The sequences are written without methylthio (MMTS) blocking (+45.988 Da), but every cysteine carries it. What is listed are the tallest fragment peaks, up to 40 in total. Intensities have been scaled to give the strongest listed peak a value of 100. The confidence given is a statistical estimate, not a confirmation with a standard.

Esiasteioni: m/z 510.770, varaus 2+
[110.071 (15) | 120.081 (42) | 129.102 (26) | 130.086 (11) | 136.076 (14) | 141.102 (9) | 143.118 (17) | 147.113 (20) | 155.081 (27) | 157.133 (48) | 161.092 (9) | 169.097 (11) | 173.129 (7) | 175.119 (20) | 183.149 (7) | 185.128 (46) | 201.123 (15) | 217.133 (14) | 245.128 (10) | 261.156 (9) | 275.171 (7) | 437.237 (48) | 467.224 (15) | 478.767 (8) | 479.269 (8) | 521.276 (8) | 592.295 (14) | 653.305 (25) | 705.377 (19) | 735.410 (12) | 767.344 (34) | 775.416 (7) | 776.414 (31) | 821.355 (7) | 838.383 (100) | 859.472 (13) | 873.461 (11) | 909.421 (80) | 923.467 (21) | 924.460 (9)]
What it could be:
* FPALTSEQK (secure, 99%)
Formula: C46H73N11O15; Calculated monoisotopic mass: 1019.5288 Da; Cleavages seen: 6 of 8; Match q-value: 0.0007; Order not shown by the fragments: T5-E7
Labelled peaks: 120.081 (F immonium); 129.102 (y1-H2O); 130.086 (y1-NH3); 147.113 (y1); 217.133 (a2); 245.128 (b2); 275.171 (y2); 437.237 (y8++); 592.295 (y5); 705.377 (y6); 776.414 (y7); 873.461 (y8)

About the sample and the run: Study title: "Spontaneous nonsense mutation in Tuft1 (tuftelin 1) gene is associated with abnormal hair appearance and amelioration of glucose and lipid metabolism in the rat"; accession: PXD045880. Derived from Rattus norvegicus. Sample details: strain: BXH6 recombinant inbred; material: liver; genotype: Tuft1 nonsense mutant. The proteins were cleaved with trypsin. MS instrument: Orbitrap Exploris 480 | fragmentation: HCD.